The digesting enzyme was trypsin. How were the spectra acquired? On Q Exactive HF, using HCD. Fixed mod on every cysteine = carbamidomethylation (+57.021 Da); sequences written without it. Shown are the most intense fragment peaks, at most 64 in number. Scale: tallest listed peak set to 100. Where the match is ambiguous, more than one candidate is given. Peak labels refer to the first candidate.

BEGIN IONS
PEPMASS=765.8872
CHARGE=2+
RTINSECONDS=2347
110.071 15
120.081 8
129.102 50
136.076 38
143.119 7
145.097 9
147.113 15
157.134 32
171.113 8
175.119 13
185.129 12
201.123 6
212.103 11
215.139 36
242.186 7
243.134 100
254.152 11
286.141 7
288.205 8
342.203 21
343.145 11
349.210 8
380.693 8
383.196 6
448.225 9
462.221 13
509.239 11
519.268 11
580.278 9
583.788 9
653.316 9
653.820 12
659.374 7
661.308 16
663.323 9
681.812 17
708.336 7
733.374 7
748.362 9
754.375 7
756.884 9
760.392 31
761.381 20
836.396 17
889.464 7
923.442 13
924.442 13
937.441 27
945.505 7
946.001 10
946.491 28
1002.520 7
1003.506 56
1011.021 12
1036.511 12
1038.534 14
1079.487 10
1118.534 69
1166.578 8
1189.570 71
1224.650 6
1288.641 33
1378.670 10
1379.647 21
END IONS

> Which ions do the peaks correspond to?
y1 at 175.12, y2 at 288.21, y5 at 659.37, y7 at 889.46, y8 at 946.49, y9 at 1003.51, y10 at 1118.53, y11 at 1189.57, y12 at 1288.64, b2 at 243.13, b3 at 342.20, a2 at 215.14, parent-H2O^2 at 756.88, internal VA-CO at 143.12, internal VA at 171.11, internal VAD at 286.14

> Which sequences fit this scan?
LEVADGGETEELLR, confident, 99%
Probably co-isolated: ALSDHHVYLEGTLLKPNMVTAGQACTTK [z=4] - y1 at 147.11, b2 at 185.13, y3 at 349.21, y4 at 509.24, y5 at 580.28, b6 at 661.31, y6 at 708.34, y8 at 836.40, b8 at 923.44, y9 at 937.44, y10 at 1036.51